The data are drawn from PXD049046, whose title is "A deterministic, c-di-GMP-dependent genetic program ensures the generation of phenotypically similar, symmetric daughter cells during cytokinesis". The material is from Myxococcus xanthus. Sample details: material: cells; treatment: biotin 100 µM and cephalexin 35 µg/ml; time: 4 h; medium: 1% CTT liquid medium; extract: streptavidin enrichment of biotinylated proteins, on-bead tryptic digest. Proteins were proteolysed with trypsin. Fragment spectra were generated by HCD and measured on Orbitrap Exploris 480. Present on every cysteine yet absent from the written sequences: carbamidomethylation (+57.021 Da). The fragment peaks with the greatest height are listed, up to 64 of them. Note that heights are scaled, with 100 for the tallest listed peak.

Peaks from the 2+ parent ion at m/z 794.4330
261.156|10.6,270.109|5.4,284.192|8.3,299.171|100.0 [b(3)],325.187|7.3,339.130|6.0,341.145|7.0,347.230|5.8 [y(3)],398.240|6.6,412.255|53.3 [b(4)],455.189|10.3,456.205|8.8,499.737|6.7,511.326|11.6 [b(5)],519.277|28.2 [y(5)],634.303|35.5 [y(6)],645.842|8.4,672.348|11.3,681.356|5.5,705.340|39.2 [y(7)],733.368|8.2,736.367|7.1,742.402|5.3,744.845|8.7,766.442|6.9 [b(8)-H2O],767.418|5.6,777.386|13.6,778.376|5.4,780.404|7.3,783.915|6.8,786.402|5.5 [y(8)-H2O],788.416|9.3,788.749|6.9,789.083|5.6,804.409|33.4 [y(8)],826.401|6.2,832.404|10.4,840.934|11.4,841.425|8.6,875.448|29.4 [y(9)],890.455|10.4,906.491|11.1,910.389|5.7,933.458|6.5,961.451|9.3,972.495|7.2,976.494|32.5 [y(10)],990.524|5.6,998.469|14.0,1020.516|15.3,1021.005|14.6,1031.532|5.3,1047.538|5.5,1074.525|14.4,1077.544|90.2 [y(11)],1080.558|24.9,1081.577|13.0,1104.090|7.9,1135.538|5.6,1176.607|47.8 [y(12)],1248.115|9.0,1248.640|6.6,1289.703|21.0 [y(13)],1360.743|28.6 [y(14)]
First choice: NIALVTTAVAN[+0.9840]GDLSK
Probability: 0.99
Modifications: deamidation on N11
Chemical formula: C68H118N18O25
Explained intensity: 58%
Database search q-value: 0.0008